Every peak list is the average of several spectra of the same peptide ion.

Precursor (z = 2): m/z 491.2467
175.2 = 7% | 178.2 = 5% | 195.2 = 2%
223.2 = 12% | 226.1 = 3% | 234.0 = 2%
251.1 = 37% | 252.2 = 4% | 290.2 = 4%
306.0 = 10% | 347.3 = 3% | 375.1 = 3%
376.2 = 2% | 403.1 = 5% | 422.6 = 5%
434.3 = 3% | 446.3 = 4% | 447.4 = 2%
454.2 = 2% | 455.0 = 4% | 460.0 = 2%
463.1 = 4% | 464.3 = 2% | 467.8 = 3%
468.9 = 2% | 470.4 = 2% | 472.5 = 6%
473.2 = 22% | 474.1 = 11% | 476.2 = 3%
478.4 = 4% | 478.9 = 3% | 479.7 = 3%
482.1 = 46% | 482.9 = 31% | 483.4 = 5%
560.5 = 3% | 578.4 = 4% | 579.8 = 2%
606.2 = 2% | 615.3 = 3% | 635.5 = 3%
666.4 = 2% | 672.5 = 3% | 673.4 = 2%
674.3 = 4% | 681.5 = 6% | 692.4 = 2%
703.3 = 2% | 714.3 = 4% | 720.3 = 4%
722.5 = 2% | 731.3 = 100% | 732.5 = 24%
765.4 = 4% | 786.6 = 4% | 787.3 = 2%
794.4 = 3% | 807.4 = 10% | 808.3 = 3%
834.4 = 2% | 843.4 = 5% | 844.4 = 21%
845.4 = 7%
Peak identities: 731.3: y7, 482.1: precursor-18^2, 251.1: b2, 844.4: y8, 223.2: a2, 807.4: b8, 845.4: y8 iso1, 175.2: y1, 446.3: y4, 714.3: y7-17, 808.3: b8 iso1, 692.4: b7
What it could be:
1. HLGNNVGDR - 99%
Molecular formula: C39H64N16O14
Explained intensity: 50%
Cleavages seen: 5 of 8

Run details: Sample organism: Schizosaccharomyces pombe. Fragmentation | CID. Low-resolution MS/MS; allow 0.5 m/z on fragment masses.